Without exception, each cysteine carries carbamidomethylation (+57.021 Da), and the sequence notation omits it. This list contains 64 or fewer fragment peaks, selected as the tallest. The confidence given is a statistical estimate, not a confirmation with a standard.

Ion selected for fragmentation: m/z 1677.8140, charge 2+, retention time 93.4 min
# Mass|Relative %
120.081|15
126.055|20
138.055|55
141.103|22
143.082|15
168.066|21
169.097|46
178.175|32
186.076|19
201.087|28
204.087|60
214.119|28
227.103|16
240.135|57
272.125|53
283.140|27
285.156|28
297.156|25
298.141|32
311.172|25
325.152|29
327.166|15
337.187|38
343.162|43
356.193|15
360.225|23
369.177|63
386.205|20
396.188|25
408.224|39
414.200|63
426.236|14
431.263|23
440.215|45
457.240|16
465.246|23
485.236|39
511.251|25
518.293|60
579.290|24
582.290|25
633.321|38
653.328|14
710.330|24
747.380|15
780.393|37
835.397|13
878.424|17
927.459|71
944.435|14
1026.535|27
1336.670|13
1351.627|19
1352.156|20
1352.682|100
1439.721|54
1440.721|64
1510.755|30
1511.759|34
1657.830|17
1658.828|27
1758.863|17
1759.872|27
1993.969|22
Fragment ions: y(3)+ at 360.225 | y(4)+ at 431.263 | y(5)+ at 518.293 | y(6)+ at 633.321 | y(7)+ at 780.393 | y(8)+ at 927.459 | y(9)+ at 1026.535 | y(12)+ at 1352.682 | y(13)+ at 1439.721 | y(14)+ at 1510.755 | y(15)+ at 1657.830 | y(16)+ at 1758.863 | b(2)+ at 201.087 | b(3)+ at 272.125 | b(4)+ at 343.162 | b(5)+ at 414.200 | b(6)+ at 485.236 | b(7)+ at 582.290 | b(8)+ at 653.328 | b(4)-H2O+ at 325.152 | b(5)-H2O+ at 396.188 | a(5)+ at 386.205 | a(6)+ at 457.240 | internal AP-CO at 141.103 | internal AA at 143.082 | internal AP at 169.097 | internal NV at 214.119 | internal AAP at 240.135 | internal PGQ at 283.140 | internal ANV at 285.156 | internal PAAG at 297.156 | internal AAAP at 311.172 | internal PTQ at 327.166 | internal APAP at 337.187 | internal PAPAA at 408.224 | internal PTQV at 426.236 | internal PAPAAG at 465.246 | F immonium at 120.081 | y(13)+ isotope at 1440.721 | y(14)+ isotope at 1511.759 | y(15)+ isotope at 1658.828 | y(16)+ isotope at 1759.872
Best match: AEAAAAPAPAAGPGQMSFTFASPTQVFFDSANVK
Match confidence: 0.99
Not ruled out: none found
Molecular formula: C151H224N38O47S | Calculated mass: 3353.6027 Da | Precursor mass error: +3.2 ppm | Matched intensity: 71% | Bond coverage: 19 of 33 | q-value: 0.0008 | Precursor neutral mass: 3353.613 Da | Peptide ends: one end was not made by the enzyme | Stretches of unproven order: A1-E2, P9-F18, P23-Q25, N32-K34

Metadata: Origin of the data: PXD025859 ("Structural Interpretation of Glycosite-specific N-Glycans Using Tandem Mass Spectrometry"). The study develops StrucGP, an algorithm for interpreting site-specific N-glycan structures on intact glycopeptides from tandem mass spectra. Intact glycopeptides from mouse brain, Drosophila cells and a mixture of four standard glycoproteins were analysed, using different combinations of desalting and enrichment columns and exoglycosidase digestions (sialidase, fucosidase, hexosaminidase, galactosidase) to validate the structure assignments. The sample was digested using trypsin. Acquisition: HCD on Orbitrap Fusion Lumos.